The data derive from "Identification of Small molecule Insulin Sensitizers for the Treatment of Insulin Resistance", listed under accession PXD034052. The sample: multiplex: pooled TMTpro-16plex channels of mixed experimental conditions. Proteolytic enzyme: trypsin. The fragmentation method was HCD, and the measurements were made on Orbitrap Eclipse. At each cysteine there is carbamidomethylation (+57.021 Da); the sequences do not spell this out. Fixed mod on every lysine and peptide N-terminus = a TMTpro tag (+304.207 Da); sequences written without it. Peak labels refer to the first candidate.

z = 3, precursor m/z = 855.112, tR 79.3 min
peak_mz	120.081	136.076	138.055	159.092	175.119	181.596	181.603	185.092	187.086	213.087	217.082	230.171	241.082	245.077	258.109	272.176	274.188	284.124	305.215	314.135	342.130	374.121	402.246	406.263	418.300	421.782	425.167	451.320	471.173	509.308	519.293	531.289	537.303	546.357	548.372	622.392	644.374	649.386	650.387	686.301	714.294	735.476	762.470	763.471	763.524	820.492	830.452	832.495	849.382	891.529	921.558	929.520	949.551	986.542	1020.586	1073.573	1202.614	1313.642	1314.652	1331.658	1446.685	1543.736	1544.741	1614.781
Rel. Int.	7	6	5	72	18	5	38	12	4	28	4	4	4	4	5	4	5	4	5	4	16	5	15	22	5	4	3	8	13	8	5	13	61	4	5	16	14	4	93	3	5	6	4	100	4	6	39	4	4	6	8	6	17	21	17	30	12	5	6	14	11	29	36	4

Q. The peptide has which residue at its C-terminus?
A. Residue: arginine (R).

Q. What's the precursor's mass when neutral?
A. Using (m/z − 1.00728) × 3, the mass is 2562.314 Da.

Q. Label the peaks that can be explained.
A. 175.119 y1 +R; 274.188 y2 +V; 402.246 y3 +Q; 531.289 y4 +E; 644.374 y5 +L; 830.452 y6 +W; 929.520 y7 +V; 986.542 y8 +G; 1073.573 y9 +S; 1202.614 y10 +E; 1331.658 y11 +E; 1446.685 y12 +D; 1543.736 y13 +P; 1614.781 y14 +A; 406.263 b1 +T; 537.303 b2 +M; 650.387 b3 +I; 763.471 b4 +L; 949.551 b5 +W; 1020.586 b6 +A; 1313.642 y11-H2O; 519.293 b2-H2O; 509.308 a2; 622.392 a3; 735.476 a4; 921.558 a5; 185.092 int PD-CO; 213.087 int PD; 217.082 int ES; 245.077 int DE; 258.109 int EQ; 284.124 int APD; 342.130 int PDE; 374.121 int DEE; 471.173 int PDEE; 159.092 Imm-W; 305.215 tag ion; 1314.652 y11-H2O+i; 1544.741 y13+i

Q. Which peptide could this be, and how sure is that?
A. TMILWAPDEESGVWLEQVR (99%)

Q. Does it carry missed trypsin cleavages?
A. No missed cleavages.

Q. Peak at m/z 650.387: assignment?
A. That peak, m/z 650.387, is b3: the first 3 residues (TMI), charge 1+.